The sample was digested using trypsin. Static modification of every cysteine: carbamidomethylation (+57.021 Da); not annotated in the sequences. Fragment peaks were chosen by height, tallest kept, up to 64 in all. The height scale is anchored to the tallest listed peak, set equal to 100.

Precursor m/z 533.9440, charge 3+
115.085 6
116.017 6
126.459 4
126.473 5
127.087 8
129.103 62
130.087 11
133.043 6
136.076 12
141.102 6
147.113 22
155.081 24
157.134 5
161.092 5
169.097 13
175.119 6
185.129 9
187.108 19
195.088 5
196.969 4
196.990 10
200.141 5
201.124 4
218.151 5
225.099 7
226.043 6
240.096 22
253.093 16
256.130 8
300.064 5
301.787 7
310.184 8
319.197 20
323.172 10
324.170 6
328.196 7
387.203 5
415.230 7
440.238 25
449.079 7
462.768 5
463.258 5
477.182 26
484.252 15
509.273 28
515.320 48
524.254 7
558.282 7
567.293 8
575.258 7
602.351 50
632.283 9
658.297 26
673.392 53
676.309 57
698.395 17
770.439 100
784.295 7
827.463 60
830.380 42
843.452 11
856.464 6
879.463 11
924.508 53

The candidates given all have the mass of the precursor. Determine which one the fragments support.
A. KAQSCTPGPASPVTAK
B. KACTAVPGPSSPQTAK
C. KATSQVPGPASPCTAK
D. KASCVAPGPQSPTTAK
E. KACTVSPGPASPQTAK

Candidate A: KAQSCTPGPASPVTAK. Number of matched b and y ions: 16 for A, 4 for B, 4 for C, 5 for D and 5 for E.

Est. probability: 99%
Identified fragments:
| m/z | ion |
|---|---|
| 147.113 | y1 |
| 218.151 | y2 |
| 319.197 | y3 |
| 515.320 | y5 |
| 602.351 | y6 |
| 673.392 | y7 |
| 770.439 | y8 |
| 827.463 | y9 |
| 924.508 | y10 |
| 462.768 | y10 2+ |
| 200.141 | b2 |
| 328.196 | b3 |
| 415.230 | b4 |
| 575.258 | b5 |
| 676.309 | b6 |
| 830.380 | b8 |
| 129.103 | y1-H2O |
| 130.087 | y1-NH3 |
| 201.124 | y2-NH3 |
| 310.184 | b3-H2O |
| 658.297 | b6-H2O |
| 127.087 | int. PG-CO |
| 141.102 | int. PA-CO |
| 155.081 | int. PG |
| 169.097 | int. PA |
| 256.130 | int. TPG |
| 323.172 | int. PGPA |
| 133.043 | immonium C(cam) |